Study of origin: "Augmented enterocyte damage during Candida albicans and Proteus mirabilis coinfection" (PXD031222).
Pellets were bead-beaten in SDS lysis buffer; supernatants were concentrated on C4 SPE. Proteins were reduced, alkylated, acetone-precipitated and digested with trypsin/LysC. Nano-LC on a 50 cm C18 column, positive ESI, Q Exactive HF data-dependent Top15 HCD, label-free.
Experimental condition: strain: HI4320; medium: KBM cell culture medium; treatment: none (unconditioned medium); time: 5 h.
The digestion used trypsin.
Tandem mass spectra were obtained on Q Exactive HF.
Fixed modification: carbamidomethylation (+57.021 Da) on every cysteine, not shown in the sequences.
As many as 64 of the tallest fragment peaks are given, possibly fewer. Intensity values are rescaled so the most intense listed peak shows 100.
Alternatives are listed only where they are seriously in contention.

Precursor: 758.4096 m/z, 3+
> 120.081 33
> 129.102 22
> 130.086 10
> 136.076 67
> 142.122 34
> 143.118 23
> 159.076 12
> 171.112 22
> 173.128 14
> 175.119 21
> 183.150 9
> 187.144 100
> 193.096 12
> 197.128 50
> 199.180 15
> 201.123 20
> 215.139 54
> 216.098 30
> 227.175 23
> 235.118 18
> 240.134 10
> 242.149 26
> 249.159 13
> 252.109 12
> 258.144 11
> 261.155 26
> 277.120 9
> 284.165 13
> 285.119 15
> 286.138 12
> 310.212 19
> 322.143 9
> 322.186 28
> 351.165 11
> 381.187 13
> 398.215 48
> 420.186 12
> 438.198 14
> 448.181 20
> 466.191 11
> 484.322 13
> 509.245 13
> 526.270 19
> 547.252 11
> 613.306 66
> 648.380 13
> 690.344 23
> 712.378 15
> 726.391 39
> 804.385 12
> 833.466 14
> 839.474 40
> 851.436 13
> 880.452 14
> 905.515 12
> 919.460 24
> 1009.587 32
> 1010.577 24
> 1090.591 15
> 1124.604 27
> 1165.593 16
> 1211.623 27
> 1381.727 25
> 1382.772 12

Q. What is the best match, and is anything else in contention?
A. ITISGTGYVGLSN[Deamidated]GILLSQHNK, fairly high, 95%

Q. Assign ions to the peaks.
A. {"129.102": "y1-H2O+", "130.086": "y1-NH3+", "136.076": "imm(Y)", "143.118": "int GL-CO", "159.076": "int GT", "171.112": "int GL", "173.128": "int IS-CO", "187.144": "a2+", "197.128": "b2-H2O+", "199.180": "int IL-CO", "201.123": "int IS", "215.139": "b2+", "216.098": "int SQ", "227.175": "int IL", "240.134": "int ISG-H2O", "252.109": "int HN", "258.144": "int ISG", "261.155": "y2+", "286.138": "int N[Deamidated]GI", "310.212": "b3-H2O+", "381.187": "y3-NH3+", "398.215": "y3+", "509.245": "y4-NH3+", "526.270": "y4+", "613.306": "y5+", "726.391": "y6+", "839.474": "y7+", "1009.587": "y9+", "1124.604": "y10+", "1211.623": "y11+", "1381.727": "y13+"}